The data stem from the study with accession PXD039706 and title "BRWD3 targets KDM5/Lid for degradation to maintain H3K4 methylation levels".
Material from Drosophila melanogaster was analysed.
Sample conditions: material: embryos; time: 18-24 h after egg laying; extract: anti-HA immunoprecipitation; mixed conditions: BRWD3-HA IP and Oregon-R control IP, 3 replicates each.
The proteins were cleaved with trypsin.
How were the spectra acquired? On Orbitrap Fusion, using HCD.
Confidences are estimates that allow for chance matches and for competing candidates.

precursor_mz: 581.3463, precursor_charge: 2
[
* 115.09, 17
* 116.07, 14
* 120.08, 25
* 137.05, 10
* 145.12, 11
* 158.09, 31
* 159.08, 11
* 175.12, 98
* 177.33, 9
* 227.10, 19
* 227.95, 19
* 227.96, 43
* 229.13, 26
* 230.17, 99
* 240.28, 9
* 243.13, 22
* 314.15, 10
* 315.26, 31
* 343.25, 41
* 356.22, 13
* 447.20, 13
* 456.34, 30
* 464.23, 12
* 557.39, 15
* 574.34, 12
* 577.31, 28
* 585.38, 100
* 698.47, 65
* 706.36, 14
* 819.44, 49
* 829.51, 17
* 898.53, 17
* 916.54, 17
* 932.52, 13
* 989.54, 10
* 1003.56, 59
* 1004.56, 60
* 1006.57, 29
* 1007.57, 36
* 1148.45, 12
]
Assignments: 158.09 y1-NH3, 159.08 internal SA, 175.12 y1, 229.13 y2-NH3, 230.17 whole tag, 243.13 internal LE, 315.26 a1, 343.25 b1, 356.22 internal LEI, 447.20 y4-NH3, 456.34 b2, 464.23 y4, 557.39 a3, 577.31 y5, 585.38 b3, 698.47 b4, 706.36 y6, 819.44 y7, 829.51 b5, 898.53 b6-H2O, 916.54 b6
What it could be: {"(tmt)-LLEIMSAR": 0.99}
Formula: C48[13C]4H93N12[15N]O14S
Calculated mass: 1160.6790 Da
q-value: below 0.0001
From protein: Eukaryotic translation initiation factor 3 subunit C (eIF3c, A1ZAX1)
Position in protein: 312-319
Species: Drosophila melanogaster
Neutral mass: 1160.678 Da
Residues the ladder does not order: none